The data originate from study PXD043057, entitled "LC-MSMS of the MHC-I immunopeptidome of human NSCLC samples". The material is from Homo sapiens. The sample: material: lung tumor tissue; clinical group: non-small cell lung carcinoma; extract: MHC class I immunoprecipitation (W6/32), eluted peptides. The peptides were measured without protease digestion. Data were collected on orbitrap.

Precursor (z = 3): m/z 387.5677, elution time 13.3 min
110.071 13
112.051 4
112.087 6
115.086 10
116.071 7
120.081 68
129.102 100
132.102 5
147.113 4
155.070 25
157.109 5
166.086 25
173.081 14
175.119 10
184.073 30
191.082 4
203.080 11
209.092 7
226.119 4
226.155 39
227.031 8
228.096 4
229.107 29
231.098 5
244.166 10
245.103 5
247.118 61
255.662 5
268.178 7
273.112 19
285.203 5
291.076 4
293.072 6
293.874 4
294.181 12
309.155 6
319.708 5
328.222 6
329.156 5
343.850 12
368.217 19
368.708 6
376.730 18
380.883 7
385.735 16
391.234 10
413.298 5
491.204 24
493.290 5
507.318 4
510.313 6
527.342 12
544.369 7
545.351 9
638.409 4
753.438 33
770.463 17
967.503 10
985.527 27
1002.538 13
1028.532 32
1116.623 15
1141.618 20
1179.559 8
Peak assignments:
m/z 112.087: imm R-NH3
m/z 120.081: imm F
m/z 166.086: y1+
m/z 255.662: b4-NH3++
m/z 268.178: b2-NH3+
m/z 285.203: b2+
m/z 294.181: y2+
m/z 319.708: b5-NH3++
m/z 328.222: b5++
m/z 376.730: b6-H2O++
m/z 385.735: b6++
m/z 391.234: y3+
m/z 413.298: b3+
m/z 510.313: b4-NH3+
m/z 527.342: b4+
m/z 638.409: b5-NH3+
m/z 753.438: b6-NH3+
m/z 770.463: b6+
What it could be:
* KRKNKDPKF (0.99)
Modifications: none
Calculated monoisotopic mass: 1159.6826 Da
Precursor error: -1.1 ppm
Matched intensity: 28%
Bonds covered: 7 of 8
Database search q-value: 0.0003
Protein match: Chromodomain-helicase-DNA-binding protein 4 (CHD4, Q14839)
Residues whose order the peaks leave open: K1-R2